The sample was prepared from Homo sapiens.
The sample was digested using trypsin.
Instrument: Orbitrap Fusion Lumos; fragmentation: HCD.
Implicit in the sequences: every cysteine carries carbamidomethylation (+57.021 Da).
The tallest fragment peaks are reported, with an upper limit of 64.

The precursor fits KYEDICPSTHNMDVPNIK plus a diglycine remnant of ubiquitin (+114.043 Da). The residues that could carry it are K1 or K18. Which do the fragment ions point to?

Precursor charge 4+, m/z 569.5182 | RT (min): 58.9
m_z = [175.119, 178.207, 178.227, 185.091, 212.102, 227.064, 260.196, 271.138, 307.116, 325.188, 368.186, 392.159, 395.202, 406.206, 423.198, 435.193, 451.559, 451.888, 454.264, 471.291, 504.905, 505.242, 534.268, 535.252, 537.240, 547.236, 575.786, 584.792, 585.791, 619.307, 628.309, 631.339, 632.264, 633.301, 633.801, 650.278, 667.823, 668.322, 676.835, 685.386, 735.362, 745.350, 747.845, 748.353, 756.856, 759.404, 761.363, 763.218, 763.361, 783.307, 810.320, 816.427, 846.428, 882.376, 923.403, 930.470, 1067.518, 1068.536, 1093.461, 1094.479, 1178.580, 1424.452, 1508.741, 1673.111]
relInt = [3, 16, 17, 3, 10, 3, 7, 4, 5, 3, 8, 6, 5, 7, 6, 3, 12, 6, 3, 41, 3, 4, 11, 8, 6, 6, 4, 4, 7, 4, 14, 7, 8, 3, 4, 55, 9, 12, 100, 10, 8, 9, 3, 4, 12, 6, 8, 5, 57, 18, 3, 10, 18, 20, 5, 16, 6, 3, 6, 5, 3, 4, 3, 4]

The assignment to K1 agrees with b4 at 650.278, y12^2+ at 676.835 and b5 at 763.361, while the assignment to K18 does not. Localized to K1: K(gg)YEDICPSTHNMDVPNIK.

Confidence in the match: 0.99
Identified fragments: 185.091: PS internal, 212.102: PN internal, 260.196: y2, 325.188: PNI internal, 406.206: b2, 423.198: PSTH internal, 451.559: y12^3+, 454.264: y4-NH3, 471.291: y4, 504.905: y13^3+, 505.242: y13^3+ 13C, 534.268: y9^2+, 535.252: b3, 537.240: PSTHN internal, 575.786: y10-H2O^2+, 584.792: y10^2+, 619.307: y11-H2O^2+, 628.309: y11^2+, 632.264: b4-H2O, 650.278: b4, 667.823: y12-H2O^2+, 668.322: y12-NH3^2+, 676.835: y12^2+, 685.386: y6, 735.362: a5, 745.350: b5-H2O, 747.845: y13-H2O^2+, 748.353: y13-H2O^2+ 13C, 756.856: y13^2+, 763.361: b5, 816.427: y7, 930.470: y8, 1067.518: y9